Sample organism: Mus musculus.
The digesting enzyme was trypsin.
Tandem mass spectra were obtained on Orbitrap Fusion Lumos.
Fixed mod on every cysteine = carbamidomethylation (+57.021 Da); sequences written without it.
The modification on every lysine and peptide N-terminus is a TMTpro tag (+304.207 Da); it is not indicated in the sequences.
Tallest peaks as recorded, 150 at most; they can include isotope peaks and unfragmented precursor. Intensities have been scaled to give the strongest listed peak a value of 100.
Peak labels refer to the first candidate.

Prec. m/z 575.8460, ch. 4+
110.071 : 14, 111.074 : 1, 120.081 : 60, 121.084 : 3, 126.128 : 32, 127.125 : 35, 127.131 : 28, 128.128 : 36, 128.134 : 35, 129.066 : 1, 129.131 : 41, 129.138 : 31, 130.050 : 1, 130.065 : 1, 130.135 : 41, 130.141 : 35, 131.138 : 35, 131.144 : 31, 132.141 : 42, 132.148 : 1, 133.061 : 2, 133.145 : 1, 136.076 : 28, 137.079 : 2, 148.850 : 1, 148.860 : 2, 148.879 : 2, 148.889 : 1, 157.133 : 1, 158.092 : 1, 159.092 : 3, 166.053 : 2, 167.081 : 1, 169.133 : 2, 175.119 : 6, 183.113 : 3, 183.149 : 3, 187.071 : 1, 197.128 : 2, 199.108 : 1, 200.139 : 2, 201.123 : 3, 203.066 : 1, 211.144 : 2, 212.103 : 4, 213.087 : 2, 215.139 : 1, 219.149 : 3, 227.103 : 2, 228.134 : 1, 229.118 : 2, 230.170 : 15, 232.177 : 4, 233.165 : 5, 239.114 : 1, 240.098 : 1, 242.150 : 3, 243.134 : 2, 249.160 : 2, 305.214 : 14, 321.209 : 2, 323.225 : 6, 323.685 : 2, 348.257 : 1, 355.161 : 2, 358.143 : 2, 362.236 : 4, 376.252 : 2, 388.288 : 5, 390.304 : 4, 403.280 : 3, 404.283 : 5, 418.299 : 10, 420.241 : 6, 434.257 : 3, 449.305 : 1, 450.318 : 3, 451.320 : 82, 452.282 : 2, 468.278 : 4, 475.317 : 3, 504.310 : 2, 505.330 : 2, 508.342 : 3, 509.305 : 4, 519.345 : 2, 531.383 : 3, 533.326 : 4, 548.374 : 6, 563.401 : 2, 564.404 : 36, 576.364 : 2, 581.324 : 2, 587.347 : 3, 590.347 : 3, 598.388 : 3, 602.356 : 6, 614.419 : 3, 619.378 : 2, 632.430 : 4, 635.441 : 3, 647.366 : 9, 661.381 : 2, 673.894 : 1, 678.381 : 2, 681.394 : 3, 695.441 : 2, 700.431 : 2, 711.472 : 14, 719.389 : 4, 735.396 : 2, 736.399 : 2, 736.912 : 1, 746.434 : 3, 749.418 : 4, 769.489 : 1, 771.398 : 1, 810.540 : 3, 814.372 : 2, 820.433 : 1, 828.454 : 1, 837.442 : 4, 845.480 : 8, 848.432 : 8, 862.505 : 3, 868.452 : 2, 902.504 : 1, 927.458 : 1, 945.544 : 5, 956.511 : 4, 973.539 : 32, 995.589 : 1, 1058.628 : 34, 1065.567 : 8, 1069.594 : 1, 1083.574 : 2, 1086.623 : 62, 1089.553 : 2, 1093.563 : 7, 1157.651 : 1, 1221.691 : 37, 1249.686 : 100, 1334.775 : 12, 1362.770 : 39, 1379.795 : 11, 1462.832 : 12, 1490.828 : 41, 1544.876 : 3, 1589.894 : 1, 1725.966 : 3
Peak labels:
451.32: y1 +K
564.40: y2 +L
711.47: y3 +F
810.54: y4 +V
362.24: b1 +G
845.48: b5
973.54: b6 +Q
1086.62: b7 +L
1249.69: b8 +Y
1362.77: b9 +I
1490.83: b10 +Q
1589.89: b11 +V
602.36: b3-NH3
828.45: b5-NH3
956.51: b6-NH3
1069.59: b7-NH3
736.91: b10-H2O 2+
945.54: a6
1058.63: a7
1221.69: a8
1334.78: a9
1462.83: a10
199.11: int(PE-CO)
200.14: int(QV-CO)
227.10: int(PE)
228.13: int(QV)
242.15: int(QL)
355.16: int(PEQ)
120.08: Imm-F
136.08: Imm-Y
305.21: cleaved tag
126.13: reporter
127.13: reporter
127.13: reporter
128.13: reporter
128.13: reporter
129.13: reporter
129.14: reporter
130.14: reporter
130.14: reporter
131.14: reporter
131.14: reporter
132.14: reporter
132.15: reporter
133.15: reporter
121.08: Imm-F 13C
137.08: Imm-Y 13C
Candidates, best first:
1) GTRPEQLYIQVFLK - 0.99
Mods: only the fixed ones
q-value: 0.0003
From protein: ER membrane protein complex subunit 1 (Emc1, Q8C7X2)
Taxon: Mus musculus
Precursor neutral mass: 2299.355 Da
Stretches of unproven order: T2-E5